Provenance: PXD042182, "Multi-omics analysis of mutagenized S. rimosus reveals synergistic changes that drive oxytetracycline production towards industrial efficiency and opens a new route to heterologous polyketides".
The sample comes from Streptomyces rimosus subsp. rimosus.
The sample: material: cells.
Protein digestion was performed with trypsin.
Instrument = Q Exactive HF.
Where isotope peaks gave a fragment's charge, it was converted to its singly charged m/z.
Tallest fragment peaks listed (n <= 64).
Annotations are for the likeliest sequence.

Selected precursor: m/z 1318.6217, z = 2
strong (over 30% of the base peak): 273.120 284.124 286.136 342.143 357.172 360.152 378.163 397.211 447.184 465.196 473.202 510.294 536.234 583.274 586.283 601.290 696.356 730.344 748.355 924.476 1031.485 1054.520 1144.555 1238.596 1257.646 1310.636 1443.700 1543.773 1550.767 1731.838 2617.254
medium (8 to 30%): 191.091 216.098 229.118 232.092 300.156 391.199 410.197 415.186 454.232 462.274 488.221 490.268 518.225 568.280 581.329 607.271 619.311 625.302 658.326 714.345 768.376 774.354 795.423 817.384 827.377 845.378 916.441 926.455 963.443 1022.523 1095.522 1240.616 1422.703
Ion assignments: 378.16 = y5 | 465.20 = y6 +S | 536.23 = y7 +A | 607.27 = y8 +A | 963.44 = y12 | 391.20 = b4 | 490.27 = b5 +V | 619.31 = b6 +E | 748.36 = b7 +E | 916.44 = b9 +PA | 1144.56 = b11 +DL | 1257.65 = b12 +I | 1443.70 = b14 +AD | 232.09 = y3-H2O | 360.15 = y5-H2O | 447.18 = y6-H2O | 518.23 = y7-H2O | 730.34 = b7-H2O | 462.27 = a5 | 216.10 = internal ASG | 273.12 = internal SGAG | 284.12 = internal PAD | 300.16 = internal ADL | 397.21 = internal PADL | 415.19 = internal GVEE | 510.29 = internal PADLI | 581.33 = internal PADLIA
Best candidate: FSVGVEEPADLIADVMGALDAASGAGSS (prob. 99%)
Modified residues: none
Chemical formula: C112H178N28O43S
Theoretical neutral mass: 2635.2323 Da
Precursor mass error: -1.3 ppm
Share of listed intensity explained: 46%
Bond coverage: 13 of 27
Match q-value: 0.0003
Source protein: Cystathionine gamma-synthase (metB2, A0ABY3Z475)
Location: 351-378
Organism: Streptomyces rimosus
Observed mass: 2635.229 Da